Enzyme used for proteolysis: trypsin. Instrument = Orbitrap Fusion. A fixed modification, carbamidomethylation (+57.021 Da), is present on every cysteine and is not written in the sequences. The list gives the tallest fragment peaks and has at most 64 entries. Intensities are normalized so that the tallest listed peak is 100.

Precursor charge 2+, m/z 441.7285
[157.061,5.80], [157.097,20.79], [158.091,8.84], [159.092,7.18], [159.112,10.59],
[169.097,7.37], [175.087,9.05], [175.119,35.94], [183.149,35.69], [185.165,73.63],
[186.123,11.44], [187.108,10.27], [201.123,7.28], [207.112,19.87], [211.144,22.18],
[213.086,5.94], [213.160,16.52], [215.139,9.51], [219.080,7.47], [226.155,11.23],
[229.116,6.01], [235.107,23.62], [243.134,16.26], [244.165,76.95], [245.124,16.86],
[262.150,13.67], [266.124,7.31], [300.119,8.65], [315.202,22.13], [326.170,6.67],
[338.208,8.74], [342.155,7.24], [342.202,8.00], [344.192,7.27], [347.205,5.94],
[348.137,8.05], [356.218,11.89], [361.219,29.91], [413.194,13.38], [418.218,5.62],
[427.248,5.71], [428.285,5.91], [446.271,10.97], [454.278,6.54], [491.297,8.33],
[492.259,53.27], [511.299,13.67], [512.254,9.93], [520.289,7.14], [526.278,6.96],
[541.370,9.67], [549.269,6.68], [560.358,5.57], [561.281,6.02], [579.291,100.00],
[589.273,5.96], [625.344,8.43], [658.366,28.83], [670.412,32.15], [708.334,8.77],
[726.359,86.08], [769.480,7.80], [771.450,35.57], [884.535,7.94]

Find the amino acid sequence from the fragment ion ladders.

The precursor at m/z 441.7285, charge 2+, has a neutral mass of 881.442 Da.

Reading the y ions from the C-terminus, with water plus a proton (19.018) as the start:
y1 175.119: +156.101 = R
y2 262.150: +87.031 = S
y3 361.219: +99.069 = V
y4 492.259: +131.040 = M
y5 579.291: +87.032 = S
y6 726.359: +147.068 = F
From the final y ion to the full peptide (MH+): 156.09 = perhaps R, or G + V (order unknown)

b series, read from the N-terminus, starting from a proton (1.007):
b 157.097: +156.090 = perhaps R, or G + V (order unknown)
b 708.334: +551.237 = a gap, left open
Delta mass, final b ion to full peptide (MH+ minus water): 156.11 = R

These singly charged ions give only part of the sequence: [156.090]FSMVSR.

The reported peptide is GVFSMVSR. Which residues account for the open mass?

GV weighs 156.090, for the gap of 156.090.
The peptide's calculated mass is 881.443 Da.

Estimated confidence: 99%
What each peak is:
mz,ion
157.097,b(2)
158.091,y(1)-NH3
175.119,y(1)
245.124,y(2)-NH3
262.150,y(2)
344.192,y(3)-NH3
361.219,y(3)
492.259,y(4)
561.281,y(5)-H2O
579.291,y(5)
708.334,b(7)
726.359,y(6)
Apparently also in the isolation window: LVELLAPK, 2+, precursor 441.79. Ions: b(2) 213.160, y(2) 244.165, y(3) 315.202, b(3) 342.202, y(4) 428.285, y(5) 541.370, y(6) 670.412, y(7) 769.480